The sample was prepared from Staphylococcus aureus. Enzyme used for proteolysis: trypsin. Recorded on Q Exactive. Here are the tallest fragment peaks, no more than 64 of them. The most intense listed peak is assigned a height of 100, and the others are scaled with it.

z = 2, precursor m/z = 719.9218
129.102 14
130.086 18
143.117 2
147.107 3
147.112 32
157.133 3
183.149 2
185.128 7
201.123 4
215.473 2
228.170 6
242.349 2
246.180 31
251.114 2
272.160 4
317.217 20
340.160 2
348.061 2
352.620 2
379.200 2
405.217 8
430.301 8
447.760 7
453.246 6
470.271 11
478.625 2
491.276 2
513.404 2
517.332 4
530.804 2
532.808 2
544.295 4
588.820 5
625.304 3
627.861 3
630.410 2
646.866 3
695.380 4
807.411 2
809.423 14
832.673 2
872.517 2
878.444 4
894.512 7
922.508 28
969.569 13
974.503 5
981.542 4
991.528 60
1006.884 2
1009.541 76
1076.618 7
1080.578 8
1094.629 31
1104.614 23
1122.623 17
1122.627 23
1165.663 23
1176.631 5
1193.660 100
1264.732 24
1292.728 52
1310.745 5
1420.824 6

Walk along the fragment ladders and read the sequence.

Precursor at m/z 719.9218 and 2+, hence neutral mass 1437.829 Da.

y-ion series, C-terminus onward, starting at 19.018 (water plus a proton):
y1 147.112: +128.094 = K
y2 246.180: +99.068 = V
y3 317.217: +71.037 = A
y4 430.301: +113.084 = L/I
y5 517.332: +87.031 = S
y 872.517: +355.185 = an open gap
y 969.569: +97.052 = P
Whole peptide (MH+) minus the last y ion: 469.27 = an open gap

b ions: N-terminus first, starting mass one proton (1.007):
b2 185.128: +184.121 = a gap that could be A + L/I
b4 470.271: +285.143 = a gap that could be E + R, or V + W
b6 695.380: +225.109 = a gap that could be P + Q
b7 809.423: +114.043 = N
b8 922.508: +113.085 = L/I
b9 1009.541: +87.033 = S
b10 1122.627: +113.086 = L/I
b11 1193.660: +71.033 = A
b12 1292.728: +99.068 = V
From the end of the b ladder to the whole peptide (MH+, less water): 128.10 = K

Across the two ladders, b 695.380 to the complement of y 872.517: 128.05 = Q

Reading, N- to C-terminus: <gap 184.121><gap 285.143>PQNLSLAVK (unresolved stretches are given as masses). L is written for L/I.

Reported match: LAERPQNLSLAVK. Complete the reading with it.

- LA: calculated 184.121, observed 184.121
- ER: calculated 285.144, observed 285.143
Whole peptide: calculated 1437.830 Da, measured 1437.829.

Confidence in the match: 0.99
Interpreted peaks:
y1-H2O+	129.10
y1-NH3+	130.09
y1+	147.11
a2+	157.13
b2+	185.13
internal LS	201.12
y2-H2O+	228.17
y2+	246.18
internal SLA	272.16
y3+	317.22
internal PQN	340.16
b7++	405.22
y4+	430.30
b4-NH3+	453.25
b4+	470.27
y5+	517.33
b11-NH3++	588.82
y11++	627.86
b12++	646.87
b6+	695.38
b7+	809.42
y8+	872.52
a8+	894.51
b8+	922.51
y9+	969.57
a9+	981.54
b9-H2O+	991.53
b9+	1009.54
a10+	1094.63
b10-H2O+	1104.61
b10+	1122.63
a11+	1165.66
b11-NH3+	1176.63
b11+	1193.66
a12+	1264.73
b12+	1292.73